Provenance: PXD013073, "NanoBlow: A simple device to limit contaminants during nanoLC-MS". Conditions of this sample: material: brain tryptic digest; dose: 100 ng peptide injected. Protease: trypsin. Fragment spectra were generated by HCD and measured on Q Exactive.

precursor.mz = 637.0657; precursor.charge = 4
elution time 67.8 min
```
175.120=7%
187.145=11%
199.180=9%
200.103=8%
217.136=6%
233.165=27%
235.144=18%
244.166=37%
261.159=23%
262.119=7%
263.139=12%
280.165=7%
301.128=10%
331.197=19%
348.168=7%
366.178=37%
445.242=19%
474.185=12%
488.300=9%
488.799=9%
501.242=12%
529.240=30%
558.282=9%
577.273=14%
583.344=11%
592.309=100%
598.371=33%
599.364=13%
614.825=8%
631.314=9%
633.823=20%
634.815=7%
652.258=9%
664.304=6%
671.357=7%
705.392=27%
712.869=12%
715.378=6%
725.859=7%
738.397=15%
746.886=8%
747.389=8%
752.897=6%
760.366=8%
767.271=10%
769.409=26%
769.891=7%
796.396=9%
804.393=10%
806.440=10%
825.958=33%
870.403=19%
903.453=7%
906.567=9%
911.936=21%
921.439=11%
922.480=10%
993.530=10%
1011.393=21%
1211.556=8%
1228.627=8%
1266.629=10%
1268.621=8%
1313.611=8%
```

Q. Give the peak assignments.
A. 244.166 -> y2+, 331.197 -> y3+, 445.242 -> y4+, 592.309 -> y5+, 705.392 -> y6+, 806.440 -> y7+, 366.178 -> b3+, 529.240 -> b4+, 796.396 -> b7+, 577.273 -> b10++, 1266.629 -> b11+, 725.859 -> b13++, 870.403 -> b16++, 903.453 -> y8-H2O+, 348.168 -> b3-H2O+, 760.366 -> b14-H2O++, 501.242 -> a4+, 233.165 -> int(LF-CO), 261.159 -> int(LF), 262.119 -> int(FN), 301.128 -> int(HY), 474.185 -> int(PSSSD)

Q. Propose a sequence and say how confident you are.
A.
1) LDHYPAVGYHLPSSSDTLFNSPK (confidence 0.99)

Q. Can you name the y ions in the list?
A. y2, y3, y4, y5, y6 and y7.

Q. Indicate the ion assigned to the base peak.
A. The peak at m/z 592.309 is assigned to y5+, which represents the last 5 residues (FNSPK), charge 1+.

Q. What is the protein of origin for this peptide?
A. Contactin-associated protein-like 2 (Cntnap2, Q9CPW0), residues 1129 to 1151.

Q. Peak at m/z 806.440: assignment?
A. m/z 806.440 represents y7+, namely the last 7 residues (TLFNSPK), charge 1+.